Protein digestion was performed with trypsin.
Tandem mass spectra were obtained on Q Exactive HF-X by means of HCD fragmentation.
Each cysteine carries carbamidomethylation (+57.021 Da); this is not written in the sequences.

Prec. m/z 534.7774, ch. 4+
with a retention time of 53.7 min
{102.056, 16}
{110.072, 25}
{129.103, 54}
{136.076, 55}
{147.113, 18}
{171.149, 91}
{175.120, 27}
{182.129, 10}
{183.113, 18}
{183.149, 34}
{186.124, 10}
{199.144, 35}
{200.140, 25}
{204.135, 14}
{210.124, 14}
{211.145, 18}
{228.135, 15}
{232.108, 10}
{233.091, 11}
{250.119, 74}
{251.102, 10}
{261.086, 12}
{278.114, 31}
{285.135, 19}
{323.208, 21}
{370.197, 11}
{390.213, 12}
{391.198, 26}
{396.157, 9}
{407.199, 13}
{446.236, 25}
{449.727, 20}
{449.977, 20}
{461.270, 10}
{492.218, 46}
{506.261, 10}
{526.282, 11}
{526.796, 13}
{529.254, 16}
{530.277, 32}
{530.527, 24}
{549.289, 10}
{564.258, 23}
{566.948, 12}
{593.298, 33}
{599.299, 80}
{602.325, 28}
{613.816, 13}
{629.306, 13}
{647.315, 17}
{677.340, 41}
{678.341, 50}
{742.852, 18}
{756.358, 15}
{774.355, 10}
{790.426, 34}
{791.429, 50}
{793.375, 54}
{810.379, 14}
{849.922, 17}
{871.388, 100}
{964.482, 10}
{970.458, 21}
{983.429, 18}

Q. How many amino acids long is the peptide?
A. Residue count: 19.

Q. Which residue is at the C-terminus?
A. R, that is, arginine.

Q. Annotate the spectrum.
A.
175.12 y1
446.24 y4
602.33 y6
370.20 y7++
549.29 y10++
613.82 y11++
742.85 y13++
793.38 y14++
529.25 y14+++
849.92 y15++
566.95 y15+++
599.30 y16+++
449.73 y16++++
228.14 b2
210.12 b2-H2O
323.21 b3-H2O
200.14 a2
530.28 precursor-H2O++++
530.53 precursor-NH3++++
102.06 immonium E
110.07 immonium H
449.98 y16++++ isotope

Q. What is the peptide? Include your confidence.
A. QVIPLTEEEKTEHGVAAER (prob. 0.99)